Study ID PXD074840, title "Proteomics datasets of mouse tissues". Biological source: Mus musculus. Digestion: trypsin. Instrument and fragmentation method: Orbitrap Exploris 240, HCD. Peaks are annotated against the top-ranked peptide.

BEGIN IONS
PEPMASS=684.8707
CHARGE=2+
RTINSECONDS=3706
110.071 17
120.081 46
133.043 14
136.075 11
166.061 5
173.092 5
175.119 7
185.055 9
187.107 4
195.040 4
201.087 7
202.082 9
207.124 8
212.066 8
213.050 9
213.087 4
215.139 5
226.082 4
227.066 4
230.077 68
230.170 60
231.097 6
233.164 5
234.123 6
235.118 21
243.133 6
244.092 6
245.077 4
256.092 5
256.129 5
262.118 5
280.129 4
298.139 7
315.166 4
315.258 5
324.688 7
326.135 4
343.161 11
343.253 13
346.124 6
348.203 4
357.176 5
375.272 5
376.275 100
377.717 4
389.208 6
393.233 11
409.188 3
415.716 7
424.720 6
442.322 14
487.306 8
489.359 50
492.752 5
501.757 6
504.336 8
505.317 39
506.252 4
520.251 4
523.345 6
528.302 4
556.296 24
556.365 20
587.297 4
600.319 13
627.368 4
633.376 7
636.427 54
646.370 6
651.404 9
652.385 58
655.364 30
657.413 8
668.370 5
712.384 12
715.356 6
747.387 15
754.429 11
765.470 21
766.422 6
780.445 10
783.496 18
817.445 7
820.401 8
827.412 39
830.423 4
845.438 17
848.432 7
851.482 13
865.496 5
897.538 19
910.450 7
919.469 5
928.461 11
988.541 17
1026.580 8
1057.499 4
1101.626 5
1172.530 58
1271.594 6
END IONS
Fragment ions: {"376.275": "y1", "489.359": "y2", "636.427": "y3", "783.496": "y4", "897.538": "y5", "1026.580": "y6", "230.077": "b2", "343.161": "b3", "212.066": "b2-H2O", "213.050": "b2-NH3", "326.135": "b3-NH3", "202.082": "a2", "315.166": "a3", "357.176": "internal NLE", "409.188": "internal NFF", "120.081": "immonium F", "230.170": "intact tag"}
Rank 1: DNLENFFIK[TMT6plex]
Posterior probability: 99%
Modified residues: a TMT 6/10/11-plex tag on K9
Molecular formula: C61[13C]4H98N13[15N]O18
Calculated mass: 1367.7288 Da
Error: -1.4 ppm
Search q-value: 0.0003
Neutral mass: 1367.727 Da
Residues whose order the peaks leave open: D1-N2